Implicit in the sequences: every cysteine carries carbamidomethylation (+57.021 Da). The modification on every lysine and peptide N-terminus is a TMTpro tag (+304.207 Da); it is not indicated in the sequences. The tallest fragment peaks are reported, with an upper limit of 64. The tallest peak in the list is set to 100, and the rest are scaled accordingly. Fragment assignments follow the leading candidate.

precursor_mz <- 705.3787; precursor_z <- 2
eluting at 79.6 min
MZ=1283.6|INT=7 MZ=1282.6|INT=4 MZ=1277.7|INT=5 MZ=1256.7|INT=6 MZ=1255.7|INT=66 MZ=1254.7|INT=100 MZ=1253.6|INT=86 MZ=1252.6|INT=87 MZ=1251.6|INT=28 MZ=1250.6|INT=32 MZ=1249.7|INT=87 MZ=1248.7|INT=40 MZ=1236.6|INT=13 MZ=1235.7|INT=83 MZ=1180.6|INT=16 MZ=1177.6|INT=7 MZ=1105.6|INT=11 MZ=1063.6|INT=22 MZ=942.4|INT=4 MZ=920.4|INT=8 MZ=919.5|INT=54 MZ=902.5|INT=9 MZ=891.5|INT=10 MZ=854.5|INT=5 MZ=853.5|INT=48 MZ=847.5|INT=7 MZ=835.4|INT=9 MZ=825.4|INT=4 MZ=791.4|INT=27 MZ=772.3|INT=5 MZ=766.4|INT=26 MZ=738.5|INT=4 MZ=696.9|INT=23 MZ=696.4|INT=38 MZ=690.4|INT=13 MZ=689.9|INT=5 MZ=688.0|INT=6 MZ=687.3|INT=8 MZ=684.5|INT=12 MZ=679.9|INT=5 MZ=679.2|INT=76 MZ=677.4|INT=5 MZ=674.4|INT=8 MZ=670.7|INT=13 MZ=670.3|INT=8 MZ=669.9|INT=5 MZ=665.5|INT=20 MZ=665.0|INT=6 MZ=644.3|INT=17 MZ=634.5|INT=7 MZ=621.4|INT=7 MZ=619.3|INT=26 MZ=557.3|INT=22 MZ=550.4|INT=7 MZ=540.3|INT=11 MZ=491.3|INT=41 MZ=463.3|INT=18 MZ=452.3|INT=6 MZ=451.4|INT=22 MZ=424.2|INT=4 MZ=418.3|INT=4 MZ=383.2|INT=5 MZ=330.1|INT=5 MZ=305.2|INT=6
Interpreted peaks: 557.3: y5, 644.3: y6 +S, 791.4: y7 +F, 919.5: y8 +Q, 491.3: b1 +W, 619.3: b2 +Q, 766.4: b3 +F, 853.5: b4 +S, 1063.6: b6 +PL, 1235.7: b8 +GD, 330.1: y3-NH3, 540.3: y5-NH3, 902.5: y8-NH3, 451.4: y8-H2O++, 835.4: b4-H2O, 463.3: a1, 738.5: a3, 825.4: a4, 696.4: prec-H2O++, 854.5: b4 isotope, 920.4: y8 isotope, 1236.6: b8 isotope
Candidate peptides: {"WQFSPLGDR": "99%"}
PTMs: only the fixed ones
Formula: C59[13C]7H97N15[15N]2O17
Calculated mass: 1408.7424 Da
Precursor mass error: +0.3 ppm
Share of listed intensity explained: 37%
Backbone bonds with an ion: 6 of 8
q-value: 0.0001
Order taken from the database: P5-L6, G7-D8

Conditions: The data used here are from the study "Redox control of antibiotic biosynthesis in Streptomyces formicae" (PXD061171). Organism(s): Streptomyces formicae. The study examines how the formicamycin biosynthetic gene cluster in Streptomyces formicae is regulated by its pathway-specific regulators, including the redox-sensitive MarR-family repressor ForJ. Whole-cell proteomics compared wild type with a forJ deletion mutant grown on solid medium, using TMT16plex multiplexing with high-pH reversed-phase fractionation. Recorded for this sample: material: whole-cell biomass; medium: SFM agar; time: 5 days growth. The proteins underwent trypsin digestion. The measurements used Orbitrap Eclipse as the mass spectrometer and CID for fragmentation. Low-resolution MS/MS; allow 0.5 m/z on fragment masses.